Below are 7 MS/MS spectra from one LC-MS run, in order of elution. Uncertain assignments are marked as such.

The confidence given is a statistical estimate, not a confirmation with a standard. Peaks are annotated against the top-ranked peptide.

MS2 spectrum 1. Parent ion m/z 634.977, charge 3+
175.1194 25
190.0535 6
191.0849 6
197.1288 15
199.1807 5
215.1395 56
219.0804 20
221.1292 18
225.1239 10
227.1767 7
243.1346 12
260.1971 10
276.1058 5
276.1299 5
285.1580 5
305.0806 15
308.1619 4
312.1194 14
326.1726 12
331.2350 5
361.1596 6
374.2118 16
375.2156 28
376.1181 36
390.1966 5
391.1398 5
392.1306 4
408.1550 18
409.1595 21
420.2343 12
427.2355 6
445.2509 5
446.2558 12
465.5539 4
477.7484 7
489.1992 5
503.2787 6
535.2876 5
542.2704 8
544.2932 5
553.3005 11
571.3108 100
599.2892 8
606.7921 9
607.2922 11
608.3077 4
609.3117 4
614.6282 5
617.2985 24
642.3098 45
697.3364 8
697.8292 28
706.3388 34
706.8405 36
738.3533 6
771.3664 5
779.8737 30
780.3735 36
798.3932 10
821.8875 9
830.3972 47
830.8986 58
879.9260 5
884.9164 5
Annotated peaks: y(1) +R at 175.1194, y(6)^2+ at 420.2343, y(7)^2+ +D at 477.7484, y(8)^2+ +E at 542.2704, y(9)^2+ +E at 606.7921, y(10)^2+ +A at 642.3098, y(11)^2+ +Q at 706.3388, y(12)^2+ +F at 779.8737, y(13)^2+ +T at 830.3972, b(2) +EL at 243.1346, y(11)-18^2+ at 697.3364, y(11)-17^2+ at 697.8292, y(12)-17^2+ at 771.3664, y(13)-17^2+ at 821.8875, b(2)-18 at 225.1239, b(3)-18 at 326.1726, a(2) at 215.1395, y(9)^2+ 13C at 607.2922, y(11)^2+ 13C at 706.8405, y(12)^2+ 13C at 780.3735, y(13)^2+ 13C at 830.8986
Best match: ELTFQAEEDRKNHER selected as M+1 - very high
Calculated monoisotopic mass: 1900.9028 Da
Intensity explained: 49%
Bonds covered: 9 of 14
Observed mass: 1901.909 Da (M+1 peak)

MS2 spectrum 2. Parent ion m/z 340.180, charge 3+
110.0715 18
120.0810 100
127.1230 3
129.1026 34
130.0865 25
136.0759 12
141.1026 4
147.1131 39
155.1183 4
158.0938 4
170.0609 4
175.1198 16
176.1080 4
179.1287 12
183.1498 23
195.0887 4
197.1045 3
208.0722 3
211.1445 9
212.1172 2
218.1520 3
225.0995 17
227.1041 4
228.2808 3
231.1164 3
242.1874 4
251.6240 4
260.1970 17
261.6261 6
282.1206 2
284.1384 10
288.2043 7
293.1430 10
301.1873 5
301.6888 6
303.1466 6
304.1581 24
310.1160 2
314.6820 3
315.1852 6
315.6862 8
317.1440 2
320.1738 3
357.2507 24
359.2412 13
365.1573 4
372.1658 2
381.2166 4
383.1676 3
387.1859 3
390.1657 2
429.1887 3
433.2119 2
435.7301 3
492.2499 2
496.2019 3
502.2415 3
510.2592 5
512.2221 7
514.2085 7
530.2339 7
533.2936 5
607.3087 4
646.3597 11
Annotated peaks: y(1) +K at 147.1131, y(2) +L at 260.1970, y(3) +P at 357.2507, y(3)^2+ at 179.1287, y(6) +GTM at 646.3597, y(8)^2+ +SH at 435.7301, b(3) +FSH at 372.1658, b(4) +G at 429.1887, b(5) +T at 530.2339, y(1)-18 at 129.1026, y(1)-17 at 130.0865, y(2)-18 at 242.1874, y(6)-18^2+ at 314.6820, b(5)-18 at 512.2221, a(5) at 502.2415, int PL-28 at 183.1498, int HG at 195.0887, int SH-28 at 197.1045, int PL at 211.1445, int SH at 225.0995, int SHG at 282.1206, int SHGT at 383.1676, Imm-H at 110.0715, Imm-F at 120.0810, y(6)-18^2+ 13C at 315.1852
Best match: FSHGTMPLK selected as M+1 - very high
Calculated monoisotopic mass: 1016.5113 Da
Intensity explained: 64%
Bonds covered: 7 of 8
Observed mass: 1017.518 Da (M+1 peak)

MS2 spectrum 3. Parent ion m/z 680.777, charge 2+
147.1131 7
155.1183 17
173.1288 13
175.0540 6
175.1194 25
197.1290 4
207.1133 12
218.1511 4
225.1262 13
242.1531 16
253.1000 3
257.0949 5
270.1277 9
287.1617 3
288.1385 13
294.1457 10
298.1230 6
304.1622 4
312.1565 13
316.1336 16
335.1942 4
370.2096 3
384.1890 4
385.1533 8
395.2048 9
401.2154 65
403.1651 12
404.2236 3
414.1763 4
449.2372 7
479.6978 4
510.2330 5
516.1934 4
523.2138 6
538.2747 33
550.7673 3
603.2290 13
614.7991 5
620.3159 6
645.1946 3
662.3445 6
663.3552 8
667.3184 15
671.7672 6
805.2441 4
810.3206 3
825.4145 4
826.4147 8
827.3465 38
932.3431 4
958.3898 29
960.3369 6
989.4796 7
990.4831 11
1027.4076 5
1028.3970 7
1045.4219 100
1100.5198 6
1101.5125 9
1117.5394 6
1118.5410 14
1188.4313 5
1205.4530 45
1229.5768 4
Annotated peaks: y(1) +R at 175.1194, y(2) +E at 304.1622, y(3) +P at 401.2154, y(4) +H at 538.2747, y(5) +E at 667.3184, y(6) +C[Carbamidomethyl] at 827.3465, y(6)^2+ at 414.1763, y(7) +M at 958.3898, y(7)^2+ at 479.6978, y(8) +S at 1045.4219, y(8)^2+ at 523.2138, y(9) +C[Carbamidomethyl] at 1205.4530, y(9)^2+ at 603.2290, b(2) +[Acetyl]-LC[Carbamidomethyl] at 316.1336, b(3) +S at 403.1651, b(7) at 960.3369, y(3)-17 at 384.1890, y(6)-17 at 810.3206, y(8)-18 at 1027.4076, y(8)-17 at 1028.3970, y(9)-17 at 1188.4313, b(2)-18 at 298.1230, b(3)-18 at 385.1533, b(4)-18 at 516.1934, a(2) at 288.1385, a(7) at 932.3431, precursor-18^2+ at 671.7672
Best match: [Acetyl]-LC[Carbamidomethyl]SMC[Carbamidomethyl]EHPER - high
Calculated monoisotopic mass: 1359.5370 Da
Intensity explained: 64%
Bonds covered: 9 of 9
Observed mass: 1359.539 Da

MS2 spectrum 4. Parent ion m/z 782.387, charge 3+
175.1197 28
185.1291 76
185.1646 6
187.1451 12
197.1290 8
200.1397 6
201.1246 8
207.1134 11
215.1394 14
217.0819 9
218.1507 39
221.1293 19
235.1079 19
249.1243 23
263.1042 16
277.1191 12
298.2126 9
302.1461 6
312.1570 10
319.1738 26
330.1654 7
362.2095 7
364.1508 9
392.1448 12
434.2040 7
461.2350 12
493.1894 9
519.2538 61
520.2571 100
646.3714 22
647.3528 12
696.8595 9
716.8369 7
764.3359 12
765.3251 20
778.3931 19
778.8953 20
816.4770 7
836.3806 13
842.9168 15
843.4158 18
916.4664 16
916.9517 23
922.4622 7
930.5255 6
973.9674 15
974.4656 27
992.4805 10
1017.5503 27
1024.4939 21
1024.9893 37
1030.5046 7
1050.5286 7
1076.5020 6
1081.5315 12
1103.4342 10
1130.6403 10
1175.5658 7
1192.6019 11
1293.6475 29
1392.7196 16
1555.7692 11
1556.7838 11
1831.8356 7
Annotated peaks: y(2) +AK at 218.1507, y(4) +QD at 461.2350, y(7) +PYD at 836.3806, y(8) +R at 992.4805, y(10) +TV at 1192.6019, y(11) +T at 1293.6475, y(12) +V at 1392.7196, y(12)^2+ at 696.8595, y(13) +Y at 1555.7692, y(13)^2+ at 778.3931, y(14)^2+ +E at 842.9168, y(16)^2+ +DF at 973.9674, y(17)^2+ +T at 1024.4939, b(2) +LA at 185.1291, b(3) +L at 298.2126, y(2)-18 at 200.1397, y(2)-17 at 201.1246, y(8)-18 at 974.4656, y(10)-17 at 1175.5658, int LTD-18 at 312.1570, int LTD at 330.1654, int TDF at 364.1508, int DFE at 392.1448, y(13)^2+ 13C at 778.8953, y(14)^2+ 13C at 843.4158, y(17)^2+ 13C at 1024.9893, y(13) 13C at 1556.7838
Best match: LALTDFEYVTTVRPYDQDAK - high
Calculated monoisotopic mass: 2344.1587 Da
Intensity explained: 44%
Bonds covered: 12 of 19
Observed mass: 2344.139 Da

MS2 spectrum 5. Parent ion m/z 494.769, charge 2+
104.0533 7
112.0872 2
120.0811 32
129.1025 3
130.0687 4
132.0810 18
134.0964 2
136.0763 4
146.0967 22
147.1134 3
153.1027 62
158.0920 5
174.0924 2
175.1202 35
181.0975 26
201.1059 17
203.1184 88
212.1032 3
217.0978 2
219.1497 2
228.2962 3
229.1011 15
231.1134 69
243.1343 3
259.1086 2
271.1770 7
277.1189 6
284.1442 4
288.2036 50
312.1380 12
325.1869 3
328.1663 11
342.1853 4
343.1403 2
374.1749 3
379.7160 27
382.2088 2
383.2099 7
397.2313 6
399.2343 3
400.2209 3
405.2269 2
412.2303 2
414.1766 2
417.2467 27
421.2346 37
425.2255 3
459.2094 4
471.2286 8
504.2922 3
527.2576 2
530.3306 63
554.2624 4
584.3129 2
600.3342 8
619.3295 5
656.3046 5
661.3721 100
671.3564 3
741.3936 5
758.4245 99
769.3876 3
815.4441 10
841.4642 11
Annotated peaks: y(1) +R at 175.1202, y(2) +I at 288.2036, y(3) +E at 417.2467, y(4) +I at 530.3306, y(5) +M at 661.3721, y(6) +P at 758.4245, y(6)^2+ at 379.7160, y(7) +G at 815.4441, b(1) +[Delta:H(2)C(2)]-F at 174.0924, b(2) +G at 231.1134, b(3) +P at 328.1663, b(4) +M at 459.2094, y(1)-17 at 158.0920, y(2)-17 at 271.1770, y(3)-18 at 399.2343, y(3)-17 at 400.2209, y(6)-17 at 741.3936, a(1) at 146.0967, a(2) at 203.1184, int PM-28 at 201.1059, int PM at 229.1011, int IE at 243.1343, int PMI at 342.1853, int MIE at 374.1749, int PMIE at 471.2286, int PMIEI at 584.3129, Imm-M at 104.0533, Imm-R-17 at 112.0872, Imm-F at 120.0811
Best match: [Delta:H(2)C(2)]-FGPMIEIR - high
Calculated monoisotopic mass: 987.5212 Da
Intensity explained: 73%
Bonds covered: 7 of 7
Observed mass: 987.523 Da

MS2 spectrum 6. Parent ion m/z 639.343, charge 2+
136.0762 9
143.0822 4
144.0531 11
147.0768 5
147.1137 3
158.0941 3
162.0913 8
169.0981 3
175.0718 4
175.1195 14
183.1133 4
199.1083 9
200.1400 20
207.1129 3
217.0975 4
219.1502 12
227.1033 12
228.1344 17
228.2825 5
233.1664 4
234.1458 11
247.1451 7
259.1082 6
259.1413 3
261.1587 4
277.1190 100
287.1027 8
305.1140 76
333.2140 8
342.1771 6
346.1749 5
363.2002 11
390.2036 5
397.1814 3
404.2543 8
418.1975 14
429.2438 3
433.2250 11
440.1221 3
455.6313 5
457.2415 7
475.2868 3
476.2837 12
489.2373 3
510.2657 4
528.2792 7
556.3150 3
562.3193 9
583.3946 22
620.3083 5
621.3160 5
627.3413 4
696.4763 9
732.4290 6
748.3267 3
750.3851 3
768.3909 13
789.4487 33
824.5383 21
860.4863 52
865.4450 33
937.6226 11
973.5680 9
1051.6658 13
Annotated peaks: y(1) +K at 147.1137, y(2) +S at 234.1458, y(3) +V at 333.2140, y(4) +A at 404.2543, y(5) +A at 475.2868, y(6) +S at 562.3193, y(8) +GI at 732.4290, y(9) +G at 789.4487, y(10) +A at 860.4863, y(11) +L at 973.5680, b(2) +[Acetyl]-DF at 305.1140, b(3) +L at 418.1975, b(4) +A at 489.2373, b(2)-18 at 287.1027, a(2) at 277.1190, a(3) at 390.2036, int AA at 143.0822, int GGI at 228.1344, int FL-28 at 233.1664, int FL at 261.1587
Best match: [Acetyl]-DFLAGGISAAVSK - moderate
Observed mass: 1276.671 Da

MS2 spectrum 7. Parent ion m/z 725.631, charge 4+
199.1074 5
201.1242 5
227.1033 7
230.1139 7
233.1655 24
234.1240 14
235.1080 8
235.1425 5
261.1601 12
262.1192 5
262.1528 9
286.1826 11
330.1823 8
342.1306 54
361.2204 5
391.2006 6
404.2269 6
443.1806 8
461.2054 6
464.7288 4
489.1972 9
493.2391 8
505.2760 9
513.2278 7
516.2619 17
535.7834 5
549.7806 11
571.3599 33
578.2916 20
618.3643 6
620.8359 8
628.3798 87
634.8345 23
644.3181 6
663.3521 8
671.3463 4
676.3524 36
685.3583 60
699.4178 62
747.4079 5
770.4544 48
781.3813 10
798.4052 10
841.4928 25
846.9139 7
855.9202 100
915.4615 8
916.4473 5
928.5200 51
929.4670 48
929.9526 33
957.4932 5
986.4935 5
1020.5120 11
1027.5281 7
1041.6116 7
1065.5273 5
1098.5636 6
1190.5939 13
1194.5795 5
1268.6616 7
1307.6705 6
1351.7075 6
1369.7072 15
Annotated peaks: y(2) +SR at 262.1528, y(3) +V at 361.2204, y(5) +PL at 571.3599, y(5)^2+ at 286.1826, y(6) +G at 628.3798, y(7) +A at 699.4178, y(8) +A at 770.4544, y(9) +A at 841.4928, y(10) +S at 928.5200, y(11) +L at 1041.6116, b(4) at 516.2619, b(5) +Q at 644.3181, b(6) +H at 781.3813, b(7)^2+ +F at 464.7288, b(8)^2+ +G at 493.2391, b(9) +L at 1098.5636, b(9)^2+ at 549.7806, b(10)^2+ +G at 578.2916, b(11) +L at 1268.6616, b(11)^2+ at 634.8345, b(12) +T at 1369.7072, b(12)^2+ at 685.3583, b(14)^2+ +PE at 798.4052, b(15)^2+ +D at 855.9202, b(12)-18 at 1351.7075, b(12)-18^2+ at 676.3524, b(15)-18^2+ at 846.9139, b(18)-18^2+ at 1020.5120, int TP at 199.1074, int LS at 201.1242, int PE at 227.1033, int SAA at 230.1139, int FL-28 at 233.1655, int FL at 261.1601, int PED at 342.1306, int TPED at 443.1806, int PEDF at 489.1972
Best match: RLMDQHFGLGLTPEDFLSAAAGPLVSR selected as M+1 - very high
Calculated monoisotopic mass: 2897.4858 Da
Intensity explained: 77%
Bonds covered: 20 of 26
Observed mass: 2898.495 Da (M+1 peak)

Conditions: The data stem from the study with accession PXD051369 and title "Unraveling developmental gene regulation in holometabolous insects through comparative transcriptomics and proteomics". The sample comes from Bombyx mori. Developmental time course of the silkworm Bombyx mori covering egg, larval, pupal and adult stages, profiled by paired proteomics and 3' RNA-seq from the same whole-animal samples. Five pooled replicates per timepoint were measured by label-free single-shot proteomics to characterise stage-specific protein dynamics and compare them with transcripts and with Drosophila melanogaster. Conditions of this sample: material: whole animal; time: pupa, day 3 post-pupation; stage: pupa. enzyme=trypsin. Instrument used: Orbitrap Exploris 480. Fragmentation used: HCD.